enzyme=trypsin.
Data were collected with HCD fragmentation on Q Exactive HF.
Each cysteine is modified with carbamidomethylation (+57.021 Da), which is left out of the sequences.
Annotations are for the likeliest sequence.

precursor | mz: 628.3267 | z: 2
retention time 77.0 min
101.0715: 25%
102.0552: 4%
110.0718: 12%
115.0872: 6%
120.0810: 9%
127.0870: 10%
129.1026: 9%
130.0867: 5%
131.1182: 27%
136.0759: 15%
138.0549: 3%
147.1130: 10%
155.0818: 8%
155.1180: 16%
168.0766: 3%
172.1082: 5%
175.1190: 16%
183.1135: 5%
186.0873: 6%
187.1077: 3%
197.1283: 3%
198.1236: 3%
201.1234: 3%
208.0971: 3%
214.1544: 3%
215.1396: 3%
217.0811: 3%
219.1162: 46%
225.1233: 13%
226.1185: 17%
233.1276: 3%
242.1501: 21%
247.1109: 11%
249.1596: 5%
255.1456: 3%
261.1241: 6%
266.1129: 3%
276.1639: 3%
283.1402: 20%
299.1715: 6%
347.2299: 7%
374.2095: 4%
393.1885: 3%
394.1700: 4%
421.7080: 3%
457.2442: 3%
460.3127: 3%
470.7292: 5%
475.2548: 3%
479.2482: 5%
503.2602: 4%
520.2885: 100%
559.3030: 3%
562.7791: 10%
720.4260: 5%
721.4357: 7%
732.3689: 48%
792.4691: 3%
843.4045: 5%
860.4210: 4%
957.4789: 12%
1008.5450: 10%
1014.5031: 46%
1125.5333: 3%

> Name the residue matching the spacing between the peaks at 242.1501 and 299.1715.
Measured gap 57.0214 versus residue mass 57.0215: a match to glycine (G).

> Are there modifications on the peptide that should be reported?
None to report.

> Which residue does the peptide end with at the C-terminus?
R, that is, arginine.

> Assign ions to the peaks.
175.12  y1 +R
276.16  y2 +T
520.29  y4 +PF
732.37  y6 +PD
860.42  y7 +Q
957.48  y8 +P
479.25  y8++
1014.50  y9 +G
242.15  b2 +IQ
299.17  b3 +G
503.26  y4-NH3
843.40  y7-NH3
421.71  y7-H2O++
470.73  y8-NH3++
1125.53  y10-NH3
562.78  y10-H2O++
225.12  b2-NH3
214.15  a2
127.09  GP-CO internal
155.08  GP internal
186.09  QG internal
198.12  PQ-CO internal
226.12  PQ internal
283.14  QGP internal
101.07  immonium Q
120.08  immonium F

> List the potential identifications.
#1 IQGPQPDPFTR [0.99]

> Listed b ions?
b2 and b3.